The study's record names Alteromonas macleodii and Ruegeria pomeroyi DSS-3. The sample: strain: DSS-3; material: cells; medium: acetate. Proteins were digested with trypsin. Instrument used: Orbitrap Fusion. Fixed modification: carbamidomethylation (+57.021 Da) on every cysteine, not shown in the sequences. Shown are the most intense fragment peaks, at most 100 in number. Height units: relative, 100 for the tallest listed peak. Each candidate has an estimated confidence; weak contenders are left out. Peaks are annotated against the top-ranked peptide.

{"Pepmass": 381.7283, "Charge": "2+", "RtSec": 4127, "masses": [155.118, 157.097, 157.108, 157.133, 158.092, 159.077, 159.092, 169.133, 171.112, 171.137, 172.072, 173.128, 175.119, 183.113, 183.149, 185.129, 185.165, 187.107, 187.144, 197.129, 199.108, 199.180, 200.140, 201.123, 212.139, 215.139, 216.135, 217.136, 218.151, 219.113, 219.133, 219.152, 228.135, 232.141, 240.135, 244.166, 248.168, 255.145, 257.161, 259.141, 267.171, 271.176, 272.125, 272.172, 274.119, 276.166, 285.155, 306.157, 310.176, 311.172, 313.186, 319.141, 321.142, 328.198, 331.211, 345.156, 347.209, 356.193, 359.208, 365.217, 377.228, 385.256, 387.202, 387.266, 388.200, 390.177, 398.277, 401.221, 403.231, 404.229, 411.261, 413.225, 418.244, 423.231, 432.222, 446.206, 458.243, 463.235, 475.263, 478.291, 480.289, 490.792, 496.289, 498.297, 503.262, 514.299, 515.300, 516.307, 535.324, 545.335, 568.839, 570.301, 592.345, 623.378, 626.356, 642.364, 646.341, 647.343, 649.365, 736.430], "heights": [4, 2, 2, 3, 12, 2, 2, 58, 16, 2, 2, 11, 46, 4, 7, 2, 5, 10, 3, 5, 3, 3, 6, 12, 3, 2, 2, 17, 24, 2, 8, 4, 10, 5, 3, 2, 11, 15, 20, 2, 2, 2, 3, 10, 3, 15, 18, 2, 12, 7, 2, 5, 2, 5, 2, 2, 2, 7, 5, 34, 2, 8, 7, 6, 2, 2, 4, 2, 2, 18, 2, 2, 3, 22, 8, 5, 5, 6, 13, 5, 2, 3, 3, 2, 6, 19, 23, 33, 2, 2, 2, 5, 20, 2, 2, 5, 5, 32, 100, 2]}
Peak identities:
649.37	y7
365.22	y3
218.15	y2
592.35	y6
257.16	a4
285.16	b4
171.11	b2
201.12	y2-NH3
228.14	b3
200.14	a3
219.15	y2 13C
172.07	int GGG
347.21	y3-H2O
535.32	y5
Proposed peptide: IGGGLFAK
P(correct): 99%
PTMs: none; Calculated monoisotopic mass: 761.4436 Da; Error: -2.0 ppm; Bond coverage: 6 of 7; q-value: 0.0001; Source protein: Protein-methionine-sulfoxide reductase catalytic subunit MsrP (msrP, Q5LNE0); Protein's organism: Ruegeria pomeroyi; Residues the ladder does not order: A7-K8